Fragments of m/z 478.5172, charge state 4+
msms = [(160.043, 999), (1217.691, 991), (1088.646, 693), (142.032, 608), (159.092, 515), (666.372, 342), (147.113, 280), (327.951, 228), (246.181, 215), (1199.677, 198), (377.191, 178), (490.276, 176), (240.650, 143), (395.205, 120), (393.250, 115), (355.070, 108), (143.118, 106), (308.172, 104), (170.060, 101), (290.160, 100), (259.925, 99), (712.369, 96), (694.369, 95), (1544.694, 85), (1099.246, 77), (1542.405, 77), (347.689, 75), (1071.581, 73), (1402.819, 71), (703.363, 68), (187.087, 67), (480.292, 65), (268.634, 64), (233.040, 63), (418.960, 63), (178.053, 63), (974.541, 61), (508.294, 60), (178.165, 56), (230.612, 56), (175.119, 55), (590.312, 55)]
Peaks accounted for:
* 147.113 = y_1
* 246.181 = y_2
* 393.250 = y_3
* 1088.646 = y_9
* 1217.691 = y_10
* 308.172 = b_3
* 395.205 = b_4
* 508.294 = b_5
* 694.369 = b_6
* 347.689 = b_6^2+
* 590.312 = b_10^2+
* 703.363 = b_12^2+
* 1199.677 = y_10-18
* 290.160 = b_3-18
* 377.191 = b_4-18
* 490.276 = b_5-18
* 143.118 = a_2
* 480.292 = a_5
* 666.372 = a_6
* 159.092 = immonium W
Peptide matches:
1) GIHSLWESRLPELFVK (prob. 0.99)
Mods: none | Chemical formula: C90H139N23O23 | Calculated mass: 1910.0414 Da | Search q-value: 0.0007 | Protein: S1/P1 Nuclease (SAMN05444388_110104, A0A1M5SRC4) | Organism: Flavobacterium johnsoniae | Observed mass: 1910.040 Da

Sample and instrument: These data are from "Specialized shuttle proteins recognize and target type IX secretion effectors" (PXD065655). The sample comes from Flavobacterium johnsoniae. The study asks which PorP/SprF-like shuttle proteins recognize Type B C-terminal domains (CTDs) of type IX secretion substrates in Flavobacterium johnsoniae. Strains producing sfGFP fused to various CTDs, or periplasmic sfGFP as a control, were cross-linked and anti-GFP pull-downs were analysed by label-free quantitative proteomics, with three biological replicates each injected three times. Sample details: strain: CJ1827 (streptomycin-resistant derivative of ATCC 17061); material: cell lysate; medium: Casitone Yeast Extract (CYE); extract: anti-GFP co-immunoprecipitation after DSSO cross-linking. enzyme=trypsin. The data come from Q Exactive Plus. Peaks come from MaxQuant's processed lists, in which most multiply charged fragments are given as 1+.